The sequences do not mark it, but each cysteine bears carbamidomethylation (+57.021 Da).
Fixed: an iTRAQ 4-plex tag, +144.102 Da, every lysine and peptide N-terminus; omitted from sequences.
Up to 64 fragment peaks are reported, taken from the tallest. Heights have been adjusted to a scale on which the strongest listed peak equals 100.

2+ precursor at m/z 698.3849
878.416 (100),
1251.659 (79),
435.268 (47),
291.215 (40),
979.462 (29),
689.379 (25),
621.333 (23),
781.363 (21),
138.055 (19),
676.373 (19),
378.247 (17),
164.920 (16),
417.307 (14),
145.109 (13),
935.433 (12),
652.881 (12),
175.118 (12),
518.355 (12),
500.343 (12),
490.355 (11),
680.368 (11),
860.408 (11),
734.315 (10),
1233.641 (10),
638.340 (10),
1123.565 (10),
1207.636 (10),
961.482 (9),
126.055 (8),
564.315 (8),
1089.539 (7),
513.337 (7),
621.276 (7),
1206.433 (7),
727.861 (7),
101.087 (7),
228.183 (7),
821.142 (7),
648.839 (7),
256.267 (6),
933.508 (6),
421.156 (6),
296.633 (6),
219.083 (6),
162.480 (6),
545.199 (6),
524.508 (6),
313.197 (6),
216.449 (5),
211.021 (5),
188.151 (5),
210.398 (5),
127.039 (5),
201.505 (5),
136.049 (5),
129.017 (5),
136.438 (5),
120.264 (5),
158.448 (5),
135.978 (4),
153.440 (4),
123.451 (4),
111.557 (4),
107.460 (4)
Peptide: KTPCGEGSK
Confidence: 0.99
Mods: only the fixed ones
Precursor error: -0.1 ppm
Intensity explained: 47%
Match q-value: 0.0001
Species: Mus musculus
Peak labels: y1 at 291.215; y2 at 378.247; y3 at 435.268; y4 at 564.315; y5 at 621.333; y6 at 781.363; y7 at 878.416; y8 at 979.462; b1 at 417.307; b2 at 518.355; y7-H2O at 860.408; b2-H2O at 500.343; a2 at 490.355; p-H2O^2 at 689.379; intact tag at 145.109

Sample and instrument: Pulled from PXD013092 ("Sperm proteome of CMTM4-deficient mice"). Sampled organism(s): Mus musculus. Recorded for this sample: material: sperm; itraq mix: Cmtm4 knockout and wild type. Digested with trypsin. Measurements were performed with Q Exactive as the instrument.